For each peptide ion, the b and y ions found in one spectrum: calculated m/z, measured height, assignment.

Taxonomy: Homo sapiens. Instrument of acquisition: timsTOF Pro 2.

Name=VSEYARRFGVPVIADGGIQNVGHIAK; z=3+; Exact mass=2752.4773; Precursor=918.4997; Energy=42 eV
- {525.314, 64} (y5)
- {737.912, 69} (b13^2)
- {830.944, 81} (b15^2)
- {887.965, 56} (b17^2)
- {944.507, 46} (b18^2)
- {1066.543, 100} (b9)
- {1093.611, 19} (y11)
- {1143.603, 48} (b22^2)
- {1279.675, 40} (y13)

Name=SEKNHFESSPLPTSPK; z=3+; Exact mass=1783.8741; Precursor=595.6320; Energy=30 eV
- {523.731, 19} (b9^2)
- {595.309, 56} (y11^2)
- {663.838, 85} (y12^2)
- {720.859, 67} (y13^2)
- {727.849, 69} (b13^2)
- {784.907, 52} (y14^2)
- {819.892, 91} (b15^2)
- {959.422, 100} (b8)

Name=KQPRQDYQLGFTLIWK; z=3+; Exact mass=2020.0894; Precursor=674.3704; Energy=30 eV
- {257.161, 59} (b2)
- {333.192, 41} (y2)
- {377.204, 40} (b6^2)
- {446.276, 51} (y3)
- {458.735, 41} (b7^2)
- {489.295, 60} (y8^2)
- {510.315, 36} (b4)
- {522.765, 39} (b8^2)
- {559.360, 33} (y4)
- {579.307, 100} (b9^2)
- {607.817, 45} (b10^2)
- {638.373, 32} (b5)
- {681.352, 32} (b11^2)
- {731.875, 48} (b12^2)
- {788.418, 40} (b13^2)
- {807.476, 29} (y6)
- {844.960, 36} (b14^2)
- {864.498, 39} (y7)
- {882.975, 67} (y14^2)
- {916.464, 32} (b7)
- {947.005, 49} (y15^2)
- {977.582, 32} (y8)
- {1044.522, 37} (b8)
- {1105.641, 32} (y9)
- {1214.628, 20} (b10)
- {1268.704, 26} (y10)

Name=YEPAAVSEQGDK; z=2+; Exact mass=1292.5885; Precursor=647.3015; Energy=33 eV
- {293.113, 76} (b2)
- {390.166, 36} (b3)
- {447.220, 22} (y4)
- {461.203, 16} (b4)
- {532.240, 19} (b5)
- {576.262, 41} (y5)
- {631.309, 20} (b6)
- {663.294, 46} (y6)
- {718.341, 17} (b7)
- {762.363, 26} (y7)
- {833.400, 100} (y8)
- {904.437, 22} (y9)
- {1001.490, 61} (y10)

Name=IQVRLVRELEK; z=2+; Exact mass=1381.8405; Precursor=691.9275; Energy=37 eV
- {242.150, 100} (b2)
- {497.319, 48} (b4)
- {518.282, 92} (y4)
- {610.404, 90} (b5)
- {674.383, 47} (y5)
- {709.472, 64} (b6)
- {773.452, 61} (y6)
- {886.536, 7} (y7)

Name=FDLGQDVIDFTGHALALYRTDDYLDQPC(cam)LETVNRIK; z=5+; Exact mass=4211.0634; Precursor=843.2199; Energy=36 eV
- {260.197, 53} (y2)
- {263.103, 47} (b2)
- {365.732, 29} (y6^2)
- {376.187, 41} (b3)
- {433.208, 52} (b4)
- {486.795, 56} (y8^2)
- {530.341, 29} (y4)
- {561.267, 27} (b5)
- {615.337, 45} (y10^2)
- {629.409, 43} (y5)
- {676.294, 25} (b6)
- {679.366, 57} (y11^2)
- {730.457, 30} (y6)
- {758.857, 28} (b14^2)
- {775.362, 36} (b7)
- {859.500, 38} (y7)
- {874.954, 100} (y14^2)
- {888.446, 18} (b8)
- {907.460, 30} (b17^2)
- {972.584, 16} (y8)
- {988.991, 41} (b18^2)
- {989.981, 38} (y16^2)
- {1003.473, 28} (b9)
- {1132.614, 37} (y9)
- {1200.087, 36} (y19^2)
- {1229.667, 27} (y10)
- {1256.629, 20} (y20^2)
- {1492.209, 30} (b26^2)
- {1516.707, 23} (b14)

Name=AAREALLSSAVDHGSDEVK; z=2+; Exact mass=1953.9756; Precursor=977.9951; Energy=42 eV
- {375.224, 71} (y3)
- {612.346, 80} (b6)
- {634.304, 100} (y6)
- {771.363, 30} (y7)
- {812.462, 61} (b8)
- {1184.627, 62} (b12)

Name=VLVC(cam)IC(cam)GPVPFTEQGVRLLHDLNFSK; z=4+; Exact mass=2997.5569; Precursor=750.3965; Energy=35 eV
- {213.160, 49} (b2)
- {234.145, 44} (y2)
- {312.228, 29} (b3)
- {381.213, 44} (y3)
- {430.717, 77} (y7^2)
- {472.259, 34} (b4)
- {495.256, 37} (y4)
- {585.343, 40} (b5)
- {608.340, 57} (y5)
- {621.851, 50} (y10^2)
- {699.896, 83} (y12^2)
- {723.367, 43} (y6)
- {745.374, 34} (b6)
- {763.926, 68} (y13^2)
- {802.395, 50} (b7)
- {828.447, 46} (y14^2)
- {860.426, 76} (y7)
- {878.971, 60} (y15^2)
- {899.448, 37} (b8)
- {952.505, 37} (y16^2)
- {998.516, 34} (b9)
- {1001.031, 100} (y17^2)
- {1099.092, 61} (y19^2)
- {1127.603, 12} (y20^2)
- {1207.618, 64} (y21^2)
- {1264.160, 75} (y22^2)
- {1393.709, 11} (y24^2)

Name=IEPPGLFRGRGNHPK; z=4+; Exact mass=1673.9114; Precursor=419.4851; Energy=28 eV
- {244.166, 17} (y2)
- {455.761, 30} (b8^2)
- {484.272, 19} (b9^2)
- {495.267, 10} (y4)
- {552.289, 13} (y5)
- {591.336, 17} (y10^2)
- {619.847, 100} (y11^2)
- {668.373, 82} (y12^2)
- {708.390, 25} (y6)
- {716.900, 29} (y13^2)
- {765.411, 13} (y7)
- {781.421, 11} (y14^2)
- {967.536, 4} (b9)
- {1335.739, 2} (y12)